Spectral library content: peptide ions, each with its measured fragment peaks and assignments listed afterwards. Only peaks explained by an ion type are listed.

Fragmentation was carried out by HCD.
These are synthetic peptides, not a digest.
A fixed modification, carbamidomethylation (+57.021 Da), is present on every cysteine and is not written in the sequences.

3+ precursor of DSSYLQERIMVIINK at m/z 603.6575
129.10, 9 [y1-H2O]
136.08, 7 [imm. Y]
147.11, 4 [y1]
175.07, 21 [a2]
185.06, 3 [b2-H2O]
203.07, 23 [b2]
227.18, 2 [II internal]
261.16, 4 [y2]
272.09, 16 [b3-H2O]
290.10, 5 [b3]
359.22, 3 [y6^2]
374.24, 2 [y3]
425.17, 3 [a4]
435.15, 10 [b4-H2O]
453.16, 4 [b4]
487.32, 5 [y4]
490.23, 5 [b8^2]
493.81, 6 [y8^2]
507.29, 4 [y12^3]
536.30, 10 [y13^3]
548.24, 2 [b5-H2O]
558.34, 15 [y9^2]
565.31, 4 [y14^3]
566.25, 5 [b5]
597.65, 28 [p-H2O^3]
622.36, 44 [y10^2]
678.91, 65 [y11^2]
717.44, 11 [y6]
760.44, 49 [y12^2]
794.94, 3 [y13-H2O^2]
795.45, 6 [y13-NH3^2]
803.95, 100 [y13^2]
830.52, 2 [y7]
847.46, 2 [y14^2]
979.46, 3 [b8]
1092.52, 3 [b9]
Conf.: 99%

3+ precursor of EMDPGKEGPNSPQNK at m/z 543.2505
129.10, 13 [y1-H2O]
147.11, 4 [y1]
233.09, 10 [a2]
243.08, 15 [b2-H2O]
261.09, 6 [b2]
358.11, 22 [b3-H2O]
392.70, 5 [y7^2]
412.21, 5 [y8-H2O^2]
418.21, 59 [y12^3]
456.56, 24 [y13^3]
485.74, 4 [y9^2]
486.27, 10 [y4]
524.24, 9 [PNSPQ internal]
537.24, 71 [p-H2O^3]
562.74, 4 [b11-H2O^2]
573.30, 7 [y5]
578.29, 18 [y11^2]
618.31, 8 [y12-NH3^2]
626.82, 100 [y12^2]
684.33, 43 [y13^2]
770.31, 4 [b7-NH3]
826.34, 4 [b8-H2O]
Conf.: 99%

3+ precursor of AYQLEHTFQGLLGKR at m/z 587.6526
120.08, 17 [imm. F]
136.08, 24 [imm. Y]
175.12, 15 [y1]
207.11, 55 [a2]
235.11, 21 [b2]
360.24, 16 [y3]
363.17, 17 [b3]
473.32, 16 [y4]
476.25, 5 [b4]
509.62, 26 [y13^3]
559.78, 16 [b9^2]
563.97, 23 [y14^3]
578.84, 18 [y10^2]
581.98, 27 [p-NH3^3]
634.84, 7 [y11-NH3^2]
643.35, 29 [y11^2]
643.42, 24 [y6]
699.90, 62 [y12^2]
700.40, 68 [y12^2 M+1]
754.92, 16 [y13-H2O^2]
755.42, 43 [y13-NH3^2]
763.93, 100 [y13^2]
771.49, 8 [y7]
845.46, 10 [y14^2]
1175.55, 6 [b10]
Conf.: 99%

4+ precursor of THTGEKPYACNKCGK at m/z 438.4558
102.05, 12 [imm. E]
110.07, 28 [imm. H]
129.10, 90 [y1-H2O]
133.04, 7 [imm. C(cam)]
147.11, 17 [y1]
239.11, 54 [b2]
340.16, 12 [b3]
364.16, 31 [y3]
366.50, 53 [y9^3]
413.19, 51 [y14^4]
413.44, 35 [y14^4 M+1]
433.95, 100 [p-H2O^4]
434.21, 99 [p-H2O^4 M+1]
471.22, 19 [y12^3]
500.72, 20 [y8^2]
504.90, 54 [y13^3]
505.24, 55 [y13^3 M+1]
526.23, 15 [b5]
549.25, 87 [y9^2]
Conf.: 99%